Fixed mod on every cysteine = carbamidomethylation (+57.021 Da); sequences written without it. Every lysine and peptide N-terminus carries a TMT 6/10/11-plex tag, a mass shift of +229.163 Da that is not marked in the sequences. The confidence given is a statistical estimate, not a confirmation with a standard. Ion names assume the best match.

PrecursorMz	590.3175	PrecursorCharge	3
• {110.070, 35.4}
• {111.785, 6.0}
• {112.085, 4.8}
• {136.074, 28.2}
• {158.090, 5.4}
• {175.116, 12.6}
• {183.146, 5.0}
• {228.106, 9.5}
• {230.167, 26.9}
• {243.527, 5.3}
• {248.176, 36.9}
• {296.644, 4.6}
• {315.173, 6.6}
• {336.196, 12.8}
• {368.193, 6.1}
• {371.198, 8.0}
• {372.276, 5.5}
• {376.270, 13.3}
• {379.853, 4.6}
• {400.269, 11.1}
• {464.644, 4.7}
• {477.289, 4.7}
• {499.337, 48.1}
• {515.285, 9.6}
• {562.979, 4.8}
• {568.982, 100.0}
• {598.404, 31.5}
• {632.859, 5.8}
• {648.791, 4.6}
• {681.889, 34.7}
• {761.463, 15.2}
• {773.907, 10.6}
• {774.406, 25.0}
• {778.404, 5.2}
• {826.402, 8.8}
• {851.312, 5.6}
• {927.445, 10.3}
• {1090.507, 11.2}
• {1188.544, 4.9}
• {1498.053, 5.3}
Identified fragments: immonium R-NH3 = 112.085, immonium Y = 136.074, y1-NH3 = 158.090, y1 = 175.116, intact tag = 230.167, y3-CH4SO = 315.173, y6-CH4SO++ = 336.196, y6++ = 368.193, a2 = 372.276, b2 = 400.269, b3 = 499.337, y5-CH4SO = 515.285, precursor-CH4SO+++ = 568.982, b4 = 598.404, b5 = 761.463
Hits:
* GIVVYTGDRTVM[Oxidation]GR - 0.90
Modifications: oxidation on M12; Elemental formula: C73[13C]4H130N21[15N]O23S; Calculated monoisotopic mass: 1767.9504 Da; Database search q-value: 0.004; Protein match: Sodium/potassium-transporting ATPase subunit alpha-1 (Atp1a1, Q8VDN2)

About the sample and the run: The analysed material came from Mus musculus. Sample details: run type: fraction series; material: striatum; mixed conditions: vehicle + L-dopa and sitagliptin + L-dopa; fraction: fraction 07. enzyme=trypsin. Data were collected with HCD fragmentation on Orbitrap Exploris 240.